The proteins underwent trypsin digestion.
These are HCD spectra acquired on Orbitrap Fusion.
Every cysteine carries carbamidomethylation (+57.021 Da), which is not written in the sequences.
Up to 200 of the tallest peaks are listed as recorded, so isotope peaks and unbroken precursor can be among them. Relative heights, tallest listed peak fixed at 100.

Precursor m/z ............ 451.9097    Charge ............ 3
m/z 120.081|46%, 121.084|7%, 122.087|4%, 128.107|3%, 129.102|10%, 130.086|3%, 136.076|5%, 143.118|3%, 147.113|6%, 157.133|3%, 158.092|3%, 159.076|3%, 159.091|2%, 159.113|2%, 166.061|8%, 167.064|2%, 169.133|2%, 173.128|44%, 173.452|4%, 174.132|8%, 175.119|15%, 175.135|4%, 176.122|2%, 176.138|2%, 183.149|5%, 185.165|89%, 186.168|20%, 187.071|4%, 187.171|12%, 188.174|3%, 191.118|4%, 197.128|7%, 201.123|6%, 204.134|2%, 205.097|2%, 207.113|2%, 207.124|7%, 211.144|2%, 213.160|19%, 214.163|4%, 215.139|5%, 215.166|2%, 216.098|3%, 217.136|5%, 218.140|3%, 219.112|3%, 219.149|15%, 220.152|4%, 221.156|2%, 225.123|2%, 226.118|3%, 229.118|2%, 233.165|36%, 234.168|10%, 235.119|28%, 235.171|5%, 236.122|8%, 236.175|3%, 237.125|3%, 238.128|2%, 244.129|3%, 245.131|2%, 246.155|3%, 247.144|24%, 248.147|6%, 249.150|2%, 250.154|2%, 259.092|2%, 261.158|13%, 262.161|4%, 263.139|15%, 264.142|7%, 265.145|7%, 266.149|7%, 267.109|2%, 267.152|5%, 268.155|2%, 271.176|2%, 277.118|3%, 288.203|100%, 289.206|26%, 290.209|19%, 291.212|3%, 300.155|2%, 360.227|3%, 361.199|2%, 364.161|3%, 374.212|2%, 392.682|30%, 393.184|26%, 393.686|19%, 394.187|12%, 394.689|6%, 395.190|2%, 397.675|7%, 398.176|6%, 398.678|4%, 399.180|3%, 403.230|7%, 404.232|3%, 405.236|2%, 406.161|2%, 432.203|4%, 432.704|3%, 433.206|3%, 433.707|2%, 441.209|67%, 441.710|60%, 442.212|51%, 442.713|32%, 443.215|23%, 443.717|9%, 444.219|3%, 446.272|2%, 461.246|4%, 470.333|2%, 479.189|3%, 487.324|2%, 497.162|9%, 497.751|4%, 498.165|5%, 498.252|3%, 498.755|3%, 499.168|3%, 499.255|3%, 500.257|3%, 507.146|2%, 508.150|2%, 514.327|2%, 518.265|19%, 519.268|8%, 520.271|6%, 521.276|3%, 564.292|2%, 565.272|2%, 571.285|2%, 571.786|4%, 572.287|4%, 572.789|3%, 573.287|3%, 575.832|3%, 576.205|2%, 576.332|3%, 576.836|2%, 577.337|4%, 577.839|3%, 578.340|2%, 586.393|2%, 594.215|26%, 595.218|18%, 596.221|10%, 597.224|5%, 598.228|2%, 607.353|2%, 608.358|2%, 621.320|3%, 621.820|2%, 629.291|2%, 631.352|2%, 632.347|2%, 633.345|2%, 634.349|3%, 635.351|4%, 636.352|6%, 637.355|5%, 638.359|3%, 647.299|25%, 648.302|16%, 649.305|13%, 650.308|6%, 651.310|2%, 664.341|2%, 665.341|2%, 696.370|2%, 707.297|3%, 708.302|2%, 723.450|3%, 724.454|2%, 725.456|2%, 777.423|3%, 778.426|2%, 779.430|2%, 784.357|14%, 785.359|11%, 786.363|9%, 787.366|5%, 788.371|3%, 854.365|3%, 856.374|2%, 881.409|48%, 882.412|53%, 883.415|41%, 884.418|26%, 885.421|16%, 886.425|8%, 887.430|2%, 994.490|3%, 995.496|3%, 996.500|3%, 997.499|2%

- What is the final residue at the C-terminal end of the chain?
  That is arginine (R).

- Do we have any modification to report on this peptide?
  None to report.

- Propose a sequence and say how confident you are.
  {"IVFLPHEDDLR": "99%"}

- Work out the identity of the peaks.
  imm F = 120.08, imm F M+1 = 121.08, y(1)-NH3 = 158.09, y(1) = 175.12, y(1) M+1 = 176.12, internal-LP-CO = 183.15, a(2) = 185.17, a(2) M+1 = 186.17, internal-DL-CO = 201.12, internal-PH-CO = 207.12, internal-LP = 211.14, b(2) = 213.16, b(2) M+1 = 214.16, internal-VF-CO = 219.15, internal-VF-CO M+1 = 220.15, internal-DL = 229.12, internal-FL-CO = 233.17, internal-FL-CO M+1 = 234.17, internal-PH = 235.12, internal-PH M+1 = 236.12, internal-PH M+2 = 237.13, internal-VF = 247.14, internal-VF M+1 = 248.15, internal-VF M+2 = 249.15, internal-FL = 261.16, internal-FL M+1 = 262.16, internal-HE = 267.11, y(2)-NH3 = 271.18, y(2) = 288.20, y(2) M+1 = 289.21, b(3) = 360.23, internal-PHE = 364.16, y(6)(2+) = 392.68, y(6)(2+) M+1 = 393.18, y(6)(2+) M+2 = 393.69, y(6)(2+) M+3 = 394.19, y(3) = 403.23, y(3) M+1 = 404.23, y(7)-H2O(2+) = 432.20, y(7)-H2O(2+) M+1 = 432.70, y(7)-H2O(2+) M+2 = 433.21, y(7)-H2O(2+) M+3 = 433.71, y(7)(2+) = 441.21, y(7)(2+) M+1 = 441.71, y(7)(2+) M+2 = 442.21, y(7)(2+) M+3 = 442.71, internal-PHED = 479.19, internal-HEDD = 497.16, y(8)(2+) = 497.75, internal-HEDD M+1 = 498.17, y(8)(2+) M+1 = 498.25, y(8)(2+) M+2 = 498.76, internal-HEDD M+2 = 499.17, y(8)(2+) M+3 = 499.26, y(9)(2+) = 571.29, internal-PHEDD = 594.22, internal-PHEDD M+1 = 595.22, internal-PHEDD M+2 = 596.22, internal-PHEDD M+3 = 597.22, y(5)-H2O = 629.29, y(5) = 647.30, y(5) M+1 = 648.30, y(5) M+2 = 649.31, y(5) M+3 = 650.31, internal-PHEDDL = 707.30, internal-PHEDDL M+1 = 708.30, y(6) = 784.36, y(6) M+1 = 785.36, y(6) M+2 = 786.36, y(6) M+3 = 787.37, y(7) = 881.41, y(7) M+1 = 882.41, y(7) M+2 = 883.42, y(7) M+3 = 884.42, y(8) = 994.49, y(8) M+1 = 995.50, y(8) M+2 = 996.50, y(8) M+3 = 997.50

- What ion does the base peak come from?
  m/z 288.203 represents y(2), namely the last 2 residues (LR), charge 1+.

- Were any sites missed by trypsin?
  Missed cleavages: none.

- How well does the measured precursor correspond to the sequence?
  Calculated m/z: 451.9102; error: -1.2 ppm.

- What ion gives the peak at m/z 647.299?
  m/z 647.299 is due to y(5), that is, the last 5 residues (EDDLR), charge 1+.